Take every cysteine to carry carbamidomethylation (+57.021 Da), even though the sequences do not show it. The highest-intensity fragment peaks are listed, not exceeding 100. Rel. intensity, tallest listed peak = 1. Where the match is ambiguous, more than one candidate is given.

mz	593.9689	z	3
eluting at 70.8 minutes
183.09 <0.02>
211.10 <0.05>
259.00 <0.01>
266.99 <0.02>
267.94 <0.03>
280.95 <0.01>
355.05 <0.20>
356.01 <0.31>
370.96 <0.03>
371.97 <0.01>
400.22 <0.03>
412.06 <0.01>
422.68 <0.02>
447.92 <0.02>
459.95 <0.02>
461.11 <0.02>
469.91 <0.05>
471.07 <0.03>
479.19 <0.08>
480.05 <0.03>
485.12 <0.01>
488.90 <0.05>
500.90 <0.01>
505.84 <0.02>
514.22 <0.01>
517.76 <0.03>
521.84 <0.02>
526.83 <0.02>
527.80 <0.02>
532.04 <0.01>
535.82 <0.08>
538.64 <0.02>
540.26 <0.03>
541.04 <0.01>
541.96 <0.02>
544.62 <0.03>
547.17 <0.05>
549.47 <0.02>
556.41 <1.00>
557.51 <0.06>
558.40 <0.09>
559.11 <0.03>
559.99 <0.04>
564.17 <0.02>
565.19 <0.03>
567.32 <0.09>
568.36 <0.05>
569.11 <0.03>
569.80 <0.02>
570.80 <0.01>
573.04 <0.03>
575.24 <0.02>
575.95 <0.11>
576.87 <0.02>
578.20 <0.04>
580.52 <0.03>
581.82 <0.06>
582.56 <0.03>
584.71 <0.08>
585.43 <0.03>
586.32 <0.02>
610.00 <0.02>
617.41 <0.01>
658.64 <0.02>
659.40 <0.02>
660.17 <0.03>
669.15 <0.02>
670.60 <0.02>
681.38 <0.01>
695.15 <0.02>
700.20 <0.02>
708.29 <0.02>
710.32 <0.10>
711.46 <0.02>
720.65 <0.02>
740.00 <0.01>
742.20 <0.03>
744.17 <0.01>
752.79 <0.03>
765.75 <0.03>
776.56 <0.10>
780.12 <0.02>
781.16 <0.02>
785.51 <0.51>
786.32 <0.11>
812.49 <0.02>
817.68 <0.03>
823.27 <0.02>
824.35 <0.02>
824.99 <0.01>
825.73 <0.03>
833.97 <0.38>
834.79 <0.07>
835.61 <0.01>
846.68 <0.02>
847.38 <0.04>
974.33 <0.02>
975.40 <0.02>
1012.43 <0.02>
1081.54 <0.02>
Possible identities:
  LPSYTHEELYFPGVK (0.99)
Calculated mass: 1778.8879 Da | Bond coverage: 6 of 14 | Observed mass: 1778.885 Da
Interpreted peaks:
- y14 3+, 556.41
- y13 2+, 785.51
- y14 2+, 833.97
- y6 2+, 356.01
- y6, 710.32
- y13-H2O 2+, 776.56
- b9 2+, 535.82
- b8 2+, 479.19
- b2, 211.10
- y5, 547.17
- y4, 400.22
- y6 isotope, 711.46

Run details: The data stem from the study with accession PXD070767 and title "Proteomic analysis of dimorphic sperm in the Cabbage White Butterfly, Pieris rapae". Species: Pieris rapae rapae. Sample details: health: wild-caught adult male. Digestion protease: trypsin. The instrument in this experiment was Orbitrap Fusion Lumos; ions were fragmented by CID. Fragment masses are of low resolution, good to about 0.5 m/z.